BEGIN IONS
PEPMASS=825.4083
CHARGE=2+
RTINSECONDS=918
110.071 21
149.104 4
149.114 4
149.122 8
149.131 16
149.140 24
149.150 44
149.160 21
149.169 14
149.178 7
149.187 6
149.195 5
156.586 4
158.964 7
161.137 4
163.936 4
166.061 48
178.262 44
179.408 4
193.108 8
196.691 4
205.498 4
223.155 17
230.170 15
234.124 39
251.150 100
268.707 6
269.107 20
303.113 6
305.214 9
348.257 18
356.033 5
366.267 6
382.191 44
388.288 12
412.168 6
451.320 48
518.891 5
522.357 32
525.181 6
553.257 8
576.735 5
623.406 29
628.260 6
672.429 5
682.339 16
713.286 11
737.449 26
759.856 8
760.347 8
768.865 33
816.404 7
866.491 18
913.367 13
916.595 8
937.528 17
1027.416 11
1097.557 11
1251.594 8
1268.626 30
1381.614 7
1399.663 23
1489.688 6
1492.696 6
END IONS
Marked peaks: 110.07 is imm. H, 223.16 is a2, 251.15 is b2, 269.11 is int HM, 303.11 is int MGN, 305.21 is cleaved tag, 382.19 is b3, 451.32 is y1, 522.36 is y2, 553.26 is b5, 623.41 is y3, 713.29 is b6, 737.45 is y4, 759.86 is y11-H2O++, 760.35 is y11-NH3++, 768.87 is y11++, 816.40 is p-H2O++, 866.49 is y5, 913.37 is b8, 937.53 is y6, 1027.42 is b9, 1097.56 is y7, 1251.59 is y9-NH3, 1268.63 is y9, 1399.66 is y10
Potential peptides:
1. IHMGNC[+57.0215]AENTAK[+304.2071] [0.99]
Modifications: carbamidomethylation on C6 and a TMTpro tag on K12; Theoretical neutral mass: 1648.7986 Da; Precursor mass error: +2.1 ppm; Bonds covered: 10 of 11; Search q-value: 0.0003; Protein: Acetyl-CoA acetyltransferase, mitochondrial (Acat1, Q8QZT1); Position in protein: 188-199; Protein's organism: Mus musculus; Order taken from the database: G4-N5

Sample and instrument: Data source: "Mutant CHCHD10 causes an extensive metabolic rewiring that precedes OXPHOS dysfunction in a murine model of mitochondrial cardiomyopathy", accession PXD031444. Taxonomy: Mus musculus. Experimental condition: material: heart. Cleavage enzyme: trypsin. Spectra were recorded on Orbitrap Fusion Lumos using HCD fragmentation.